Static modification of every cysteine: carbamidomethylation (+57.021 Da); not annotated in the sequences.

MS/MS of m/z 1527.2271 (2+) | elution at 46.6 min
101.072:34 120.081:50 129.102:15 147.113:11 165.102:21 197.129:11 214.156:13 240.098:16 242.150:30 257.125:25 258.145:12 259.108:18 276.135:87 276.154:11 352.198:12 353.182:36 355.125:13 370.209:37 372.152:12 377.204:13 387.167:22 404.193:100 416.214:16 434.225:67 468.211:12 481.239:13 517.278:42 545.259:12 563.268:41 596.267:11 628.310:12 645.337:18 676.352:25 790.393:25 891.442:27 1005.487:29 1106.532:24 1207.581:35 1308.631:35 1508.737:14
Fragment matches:
- y1 +K, 147.113
- y2 +E, 276.154
- y3 +T, 377.204
- y4 +G, 434.225
- y5 +E, 563.268
- y6 +L, 676.352
- y7 +N, 790.393
- y8 +T, 891.442
- y9 +N, 1005.487
- y10 +T, 1106.532
- y11 +T, 1207.581
- y12 +T, 1308.631
- y14 +SL, 1508.737
- b2 +FQ, 276.135
- b3 +Q, 404.193
- b4 +L, 517.278
- b5 +Q, 645.337
- y1-H2O, 129.102
- y2-H2O, 258.145
- y4-H2O, 416.214
- y5-H2O, 545.259
- b2-NH3, 259.108
- b3-NH3, 387.167
- b5-NH3, 628.310
- int. QL-CO, 214.156
- int. QL, 242.150
- int. QQ, 257.125
- int. QQL, 370.209
- int. QQD, 372.152
- imm(Q), 101.072
- imm(F), 120.081
Match: FQQLQQDLDTAQESLTTTNTNLEGTEK
P(correct): 99%
Mods: none; Precursor mass error: -2.5 ppm; Intensity explained: 86%; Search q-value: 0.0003; Observed mass: 3052.440 Da; Residues whose order the peaks leave open: F1-Q2, Q6-E13, S14-L15

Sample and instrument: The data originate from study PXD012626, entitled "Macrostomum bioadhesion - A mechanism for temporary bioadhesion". Sample origin: Macrostomum lignano. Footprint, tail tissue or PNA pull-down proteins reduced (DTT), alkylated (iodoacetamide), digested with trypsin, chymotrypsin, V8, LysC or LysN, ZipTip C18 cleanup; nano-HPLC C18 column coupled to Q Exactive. Experimental condition: strain: DV1. Protein cleavage by trypsin. Instrument: Q Exactive (fragmentation by HCD).